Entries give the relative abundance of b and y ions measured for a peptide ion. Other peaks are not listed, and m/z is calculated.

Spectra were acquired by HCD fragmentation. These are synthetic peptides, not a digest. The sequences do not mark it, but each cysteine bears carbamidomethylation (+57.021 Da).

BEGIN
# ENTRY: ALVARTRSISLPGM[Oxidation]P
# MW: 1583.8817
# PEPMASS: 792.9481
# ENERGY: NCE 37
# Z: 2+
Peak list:
> 116.0706 / 100.0 <y1>
> 185.1284 / 67.7 <b2>
> 263.1060 / 20.3 <y2>
> 284.1969 / 26.2 <b3>
> 320.1275 / 21.2 <y3>
> 384.7456 / 19.3 <b7(2+)>
> 417.1802 / 48.9 <y4>
> 428.2616 / 10.0 <b8(2+)>
> 511.3351 / 24.2 <b5>
> 528.3196 / 56.1 <b10(2+)>
> 584.8617 / 65.8 <b11(2+)>
> 612.3828 / 8.3 <b6>
> 633.3881 / 17.3 <b12(2+)>
> 661.8988 / 95.8 <b13(2+)>
> 735.4165 / 41.1 <b14(2+)>
> 768.4839 / 13.4 <b7>
> 968.6000 / 6.9 <b9>
END

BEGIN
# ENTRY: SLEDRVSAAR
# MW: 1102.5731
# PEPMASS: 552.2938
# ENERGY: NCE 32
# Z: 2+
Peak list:
> 175.1190 / 49.2 <y1>
> 201.1234 / 23.5 <b2>
> 246.1561 / 3.7 <y2>
> 317.1932 / 4.1 <y3>
> 330.2010 / 100.0 <y6(2+)>
> 387.7145 / 79.9 <y7(2+)>
> 404.2252 / 17.7 <y4>
> 429.7194 / 0.7 <b8(2+)>
> 445.1929 / 1.4 <b4>
> 452.2358 / 5.6 <y8(2+)>
> 503.2936 / 20.2 <y5>
> 508.7778 / 2.7 <y9(2+)>
> 601.2940 / 7.5 <b5>
> 700.3624 / 2.3 <b6>
> 787.3945 / 4.2 <b7>
> 858.4316 / 12.6 <b8>
> 929.4687 / 29.6 <b9>
END

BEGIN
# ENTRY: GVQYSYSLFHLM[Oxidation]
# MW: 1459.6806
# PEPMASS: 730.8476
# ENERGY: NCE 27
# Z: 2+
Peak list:
> 157.0972 / 33.9 <b2>
> 166.0532 / 6.2 <y1>
> 279.1373 / 10.1 <y2>
> 285.1557 / 99.4 <b3>
> 416.1962 / 36.5 <y3>
> 448.2191 / 15.0 <b4>
> 463.7257 / 2.9 <y7(2+)>
> 535.2511 / 11.5 <b5>
> 563.2646 / 37.9 <y4>
> 588.7733 / 1.0 <y9(2+)>
> 648.3246 / 2.8 <b11(2+)>
> 652.8026 / 14.1 <y10(2+)>
> 676.3487 / 25.0 <y5>
> 698.3144 / 3.6 <b6>
> 763.3807 / 66.5 <y6>
> 785.3464 / 2.1 <b7>
> 926.4440 / 60.1 <y7>
> 1013.4761 / 100.0 <y8>
> 1045.4989 / 1.0 <b9>
> 1176.5394 / 87.9 <y9>
> 1182.5579 / 1.9 <b10>
> 1295.6418 / 1.3 <b11>
> 1304.5980 / 6.6 <y10>
END